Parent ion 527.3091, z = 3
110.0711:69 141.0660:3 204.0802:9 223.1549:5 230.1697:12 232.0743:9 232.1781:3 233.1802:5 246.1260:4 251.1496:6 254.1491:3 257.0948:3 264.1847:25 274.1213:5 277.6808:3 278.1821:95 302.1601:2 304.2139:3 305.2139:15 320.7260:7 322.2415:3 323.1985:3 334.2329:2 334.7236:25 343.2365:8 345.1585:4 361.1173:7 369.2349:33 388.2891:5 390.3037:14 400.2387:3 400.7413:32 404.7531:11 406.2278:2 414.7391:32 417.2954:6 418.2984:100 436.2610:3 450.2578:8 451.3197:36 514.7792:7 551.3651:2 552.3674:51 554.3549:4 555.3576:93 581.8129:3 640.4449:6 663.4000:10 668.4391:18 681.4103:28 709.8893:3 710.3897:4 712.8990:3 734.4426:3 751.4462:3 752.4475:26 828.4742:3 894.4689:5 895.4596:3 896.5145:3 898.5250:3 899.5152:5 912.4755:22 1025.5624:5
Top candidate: (+304.21)-LHLC(+57.02)AETK(+304.21), 99%
Share of listed intensity explained: 78%; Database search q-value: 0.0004; Source protein: Pleckstrin homology domain-containing family B member 1 (PLEKHB1, Q9UF11); Taxon: Homo sapiens; Measured neutral mass: 1578.905 Da
What each peak is: imm H = 110.07 | int. C(+57.02)A-28 = 204.08 | int. HL-28 = 223.15 | int. C(+57.02)A = 232.07 | int. LC(+57.02)-28 = 246.13 | int. HL = 251.15 | int. LC(+57.02) = 274.12 | b2(2+) = 278.18 | cleaved tag = 305.21 | b3(2+) = 334.72 | int. LC(+57.02)A = 345.16 | int. C(+57.02)AE = 361.12 | a1 = 390.30 | b4(2+) = 414.74 | b1 = 418.30 | b5(2+) = 450.26 | y1 = 451.32 | b6(2+) = 514.78 | y2 = 552.37 | b2 = 555.36 | y7(2+) = 581.81 | a3 = 640.44 | y3-18 = 663.40 | b3 = 668.44 | y3 = 681.41 | y4-18 = 734.44 | y4 = 752.45 | b4 = 828.47 | y5-18 = 894.47 | y5-17 = 895.46 | b5 = 899.52 | y5 = 912.48 | y6 = 1025.56

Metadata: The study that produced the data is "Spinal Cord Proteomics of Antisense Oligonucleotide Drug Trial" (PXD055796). The specimen is from Homo sapiens. Sample conditions: run type: fraction series; material: spinal cord tissue; extract: high-pH reversed-phase peptide fraction; fraction: 05. Digestion: trypsin. Run on Orbitrap Astral, fragmented with HCD.